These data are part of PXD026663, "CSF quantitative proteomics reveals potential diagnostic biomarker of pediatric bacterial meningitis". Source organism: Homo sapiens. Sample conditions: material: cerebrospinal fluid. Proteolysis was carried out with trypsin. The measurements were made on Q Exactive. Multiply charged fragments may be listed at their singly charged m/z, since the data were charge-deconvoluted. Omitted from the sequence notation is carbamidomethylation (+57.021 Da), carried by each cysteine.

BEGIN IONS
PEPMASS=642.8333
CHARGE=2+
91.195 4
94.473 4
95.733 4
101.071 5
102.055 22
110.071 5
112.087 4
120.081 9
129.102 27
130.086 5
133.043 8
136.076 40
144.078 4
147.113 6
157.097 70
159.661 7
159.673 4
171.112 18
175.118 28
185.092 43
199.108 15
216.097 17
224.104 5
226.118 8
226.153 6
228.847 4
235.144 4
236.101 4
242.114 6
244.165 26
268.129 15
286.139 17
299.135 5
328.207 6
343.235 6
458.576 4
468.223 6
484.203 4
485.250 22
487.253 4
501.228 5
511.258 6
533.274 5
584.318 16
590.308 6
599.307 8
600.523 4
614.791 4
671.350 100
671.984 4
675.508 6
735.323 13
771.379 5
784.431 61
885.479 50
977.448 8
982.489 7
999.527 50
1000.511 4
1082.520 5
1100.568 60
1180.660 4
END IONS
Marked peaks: 175.118 = y1; 485.250 = y3; 584.318 = y4; 671.350 = y5; 784.431 = y6; 885.479 = y7; 999.527 = y8; 1100.568 = y9; 185.092 = b2; 286.139 = b3; 501.228 = b5; 468.223 = y3-NH3; 982.489 = y8-NH3; 590.308 = y10-H2O++; 268.129 = b3-H2O; 484.203 = b5-NH3; 157.097 = a2; 171.112 = int PT-CO; 199.108 = int PT; 216.097 = int TN; 112.087 = imm. R-NH3; 120.081 = imm. F; 136.076 = imm. Y
Top candidate: SPTNTISVYFR - very strong
Bond coverage: 8 of 10
From protein: Seizure 6-like protein (SEZ6L, Q9BYH1)
Organism: Homo sapiens
Residues the ladder does not order: S1-P2, Y9-F10